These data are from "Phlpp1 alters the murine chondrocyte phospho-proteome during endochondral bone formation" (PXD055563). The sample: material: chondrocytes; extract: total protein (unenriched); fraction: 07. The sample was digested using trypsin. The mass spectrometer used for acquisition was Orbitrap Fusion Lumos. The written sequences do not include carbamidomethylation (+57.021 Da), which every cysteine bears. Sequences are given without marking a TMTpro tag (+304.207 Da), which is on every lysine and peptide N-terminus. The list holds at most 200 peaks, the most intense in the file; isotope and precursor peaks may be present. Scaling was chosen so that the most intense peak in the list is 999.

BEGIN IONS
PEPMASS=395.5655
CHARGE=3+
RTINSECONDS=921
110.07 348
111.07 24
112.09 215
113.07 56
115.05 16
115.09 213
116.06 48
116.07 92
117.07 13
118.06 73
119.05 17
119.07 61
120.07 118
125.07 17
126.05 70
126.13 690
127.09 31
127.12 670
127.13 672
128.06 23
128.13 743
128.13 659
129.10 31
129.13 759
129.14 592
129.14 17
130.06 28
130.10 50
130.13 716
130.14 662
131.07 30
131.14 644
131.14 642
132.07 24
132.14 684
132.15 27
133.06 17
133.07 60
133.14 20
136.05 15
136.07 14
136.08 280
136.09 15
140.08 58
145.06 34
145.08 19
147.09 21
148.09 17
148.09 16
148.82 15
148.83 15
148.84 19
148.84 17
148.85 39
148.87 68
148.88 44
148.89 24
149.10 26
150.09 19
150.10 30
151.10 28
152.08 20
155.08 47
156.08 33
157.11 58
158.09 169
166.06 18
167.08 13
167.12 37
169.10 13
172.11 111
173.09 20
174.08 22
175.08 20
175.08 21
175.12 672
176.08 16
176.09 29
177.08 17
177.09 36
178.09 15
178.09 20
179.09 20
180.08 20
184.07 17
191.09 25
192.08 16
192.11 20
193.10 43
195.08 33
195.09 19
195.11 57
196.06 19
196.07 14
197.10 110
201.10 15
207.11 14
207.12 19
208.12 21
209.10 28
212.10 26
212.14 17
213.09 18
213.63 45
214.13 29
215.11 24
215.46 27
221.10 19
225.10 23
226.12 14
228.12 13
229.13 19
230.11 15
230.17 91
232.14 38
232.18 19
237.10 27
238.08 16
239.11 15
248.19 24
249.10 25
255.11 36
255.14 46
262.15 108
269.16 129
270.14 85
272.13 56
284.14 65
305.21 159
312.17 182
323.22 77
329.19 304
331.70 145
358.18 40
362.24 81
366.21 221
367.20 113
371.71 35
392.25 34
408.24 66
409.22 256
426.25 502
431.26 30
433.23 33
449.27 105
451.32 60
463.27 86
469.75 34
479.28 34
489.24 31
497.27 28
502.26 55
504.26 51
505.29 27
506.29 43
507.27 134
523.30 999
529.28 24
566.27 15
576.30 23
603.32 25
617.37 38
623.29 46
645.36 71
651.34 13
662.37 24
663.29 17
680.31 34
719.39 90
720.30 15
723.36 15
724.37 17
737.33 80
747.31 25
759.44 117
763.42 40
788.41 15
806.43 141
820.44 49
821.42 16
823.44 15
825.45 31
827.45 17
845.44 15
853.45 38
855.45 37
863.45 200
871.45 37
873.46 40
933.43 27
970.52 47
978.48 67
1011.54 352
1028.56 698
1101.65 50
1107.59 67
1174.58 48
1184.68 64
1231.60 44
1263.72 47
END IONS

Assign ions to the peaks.
y1 +R 175.12
y2 +G 232.14
y3 +P 329.19
y4 +P 426.25
y4++ 213.63
y5 +P 523.30
y5++ 262.15
b1 +G 362.24
b2 +S 449.27
b3 +G 506.29
b4++ +R 331.70
b5 +P 759.44
y1-H2O 157.11
y1-NH3 158.09
y2-H2O 214.13
y2-NH3 215.11
y3-NH3 312.17
y4-H2O 408.24
y4-NH3 409.22
y6-NH3 662.37
y7-NH3 719.39
y8-NH3 806.43
b2-H2O 431.26
b4-NH3 645.36
b5-NH3++ 371.71
precursor 1184.68
imm R-NH3 112.09
cleaved tag 305.21
reporter 126.13
reporter 127.12
reporter 127.13
reporter 128.13
reporter 128.13
reporter 129.13
reporter 129.14
reporter 129.14
reporter 130.13
reporter 130.14
reporter 131.14
reporter 131.14
reporter 132.14
reporter 132.15
reporter 133.14

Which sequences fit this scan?
GSGRPPPGR
Posterior probability: 99%
Close rivals: -